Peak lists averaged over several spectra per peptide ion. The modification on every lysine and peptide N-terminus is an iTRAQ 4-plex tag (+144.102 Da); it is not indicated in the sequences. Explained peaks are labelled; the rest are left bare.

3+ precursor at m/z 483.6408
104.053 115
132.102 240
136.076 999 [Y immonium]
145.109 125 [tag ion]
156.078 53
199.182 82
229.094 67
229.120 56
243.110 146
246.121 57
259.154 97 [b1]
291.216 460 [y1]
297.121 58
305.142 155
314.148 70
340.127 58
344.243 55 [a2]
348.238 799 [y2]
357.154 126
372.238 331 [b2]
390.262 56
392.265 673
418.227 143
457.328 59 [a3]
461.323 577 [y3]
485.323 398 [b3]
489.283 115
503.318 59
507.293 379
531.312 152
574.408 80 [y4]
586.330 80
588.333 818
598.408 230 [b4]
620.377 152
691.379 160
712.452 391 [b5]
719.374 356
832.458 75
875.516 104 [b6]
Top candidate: NIILNYLIGK
Estimated confidence: 99%
Runners-up: none close
Intensity explained: 51%; Backbone bonds with an ion: 9 of 9

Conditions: Species of origin: Plasmodium falciparum. The method of fragmentation was HCD.